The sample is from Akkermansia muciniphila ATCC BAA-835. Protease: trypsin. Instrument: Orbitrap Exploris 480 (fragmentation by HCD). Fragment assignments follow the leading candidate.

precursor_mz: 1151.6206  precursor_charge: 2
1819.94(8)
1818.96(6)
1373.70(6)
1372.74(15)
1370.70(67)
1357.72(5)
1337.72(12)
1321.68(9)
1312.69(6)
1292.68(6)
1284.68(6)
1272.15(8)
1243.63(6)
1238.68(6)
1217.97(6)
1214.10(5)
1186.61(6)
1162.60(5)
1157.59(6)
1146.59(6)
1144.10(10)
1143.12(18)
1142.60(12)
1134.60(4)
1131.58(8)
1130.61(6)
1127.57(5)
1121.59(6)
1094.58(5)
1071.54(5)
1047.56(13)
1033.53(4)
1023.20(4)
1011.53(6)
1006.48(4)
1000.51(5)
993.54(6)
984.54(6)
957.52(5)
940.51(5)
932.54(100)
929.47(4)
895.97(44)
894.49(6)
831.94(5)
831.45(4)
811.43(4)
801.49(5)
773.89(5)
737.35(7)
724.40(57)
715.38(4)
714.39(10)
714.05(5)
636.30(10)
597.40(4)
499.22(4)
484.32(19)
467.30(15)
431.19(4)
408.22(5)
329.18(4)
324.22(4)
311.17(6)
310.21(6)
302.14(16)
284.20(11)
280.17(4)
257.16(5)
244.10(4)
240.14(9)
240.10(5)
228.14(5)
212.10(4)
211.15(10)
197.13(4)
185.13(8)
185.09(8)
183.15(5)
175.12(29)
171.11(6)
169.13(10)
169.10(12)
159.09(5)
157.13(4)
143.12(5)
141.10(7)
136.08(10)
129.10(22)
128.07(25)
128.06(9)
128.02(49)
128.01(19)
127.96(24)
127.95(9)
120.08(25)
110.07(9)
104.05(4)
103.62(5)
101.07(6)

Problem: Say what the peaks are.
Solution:
y8 932.54
b12 1370.70
y12 2+ 724.40
y15 2+ 895.97
y1 175.12
immonium F 120.08
y4 484.32
y4-NH3 467.30
y9 1047.56
b3 284.20
internal LP 211.15
b2 185.13
internal PIV 310.21
b9-H2O 993.54
y7 801.49
internal LP-CO 183.15
y14 2+ 13C 831.94
y2-NH3 257.16
immonium M 104.05
a2 157.13
y5 597.40
y14 2+ 831.45

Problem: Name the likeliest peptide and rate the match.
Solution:
1. ALVLDEVDRMLDMGFLPIVR 0.99

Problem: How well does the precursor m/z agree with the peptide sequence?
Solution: Expected m/z 1151.6185; deviation +1.8 ppm.

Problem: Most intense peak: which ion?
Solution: The identity of the m/z 932.54 peak is y8: the last 8 residues (MGFLPIVR), charge 1+.